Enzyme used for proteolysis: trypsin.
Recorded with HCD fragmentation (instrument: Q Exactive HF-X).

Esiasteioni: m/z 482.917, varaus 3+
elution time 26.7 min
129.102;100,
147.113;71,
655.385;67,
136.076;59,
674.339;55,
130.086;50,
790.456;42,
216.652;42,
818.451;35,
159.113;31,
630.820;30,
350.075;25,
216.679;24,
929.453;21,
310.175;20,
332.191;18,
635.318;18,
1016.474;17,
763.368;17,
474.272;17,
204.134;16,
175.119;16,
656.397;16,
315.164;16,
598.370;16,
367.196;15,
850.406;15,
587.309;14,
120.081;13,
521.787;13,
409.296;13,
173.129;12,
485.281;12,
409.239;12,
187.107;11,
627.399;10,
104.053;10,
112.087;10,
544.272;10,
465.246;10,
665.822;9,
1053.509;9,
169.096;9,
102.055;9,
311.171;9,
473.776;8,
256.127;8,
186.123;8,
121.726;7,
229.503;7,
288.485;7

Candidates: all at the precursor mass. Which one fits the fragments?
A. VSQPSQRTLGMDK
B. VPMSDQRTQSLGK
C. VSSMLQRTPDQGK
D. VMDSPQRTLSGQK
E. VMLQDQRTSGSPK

The answer is C. b and y ions that find a matching peak: 5 for A, 4 for B, 10 for C, 3 for D and 2 for E.

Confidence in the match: 99%
Ion assignments:
imm(M) 104.053
imm(R-NH3) 112.087
y1-H2O 129.102
y1-NH3 130.086
y1 147.113
a2 159.113
b2-H2O 169.096
y2-H2O 186.123
b2 187.107
y2 204.134
b3-H2O 256.127
y3-NH3 315.164
y3 332.191
y8++ 465.246
y9++ 521.787
y5 544.272
y10++ 587.309
y11++ 630.820
y12-NH3++ 665.822
y12++ 674.339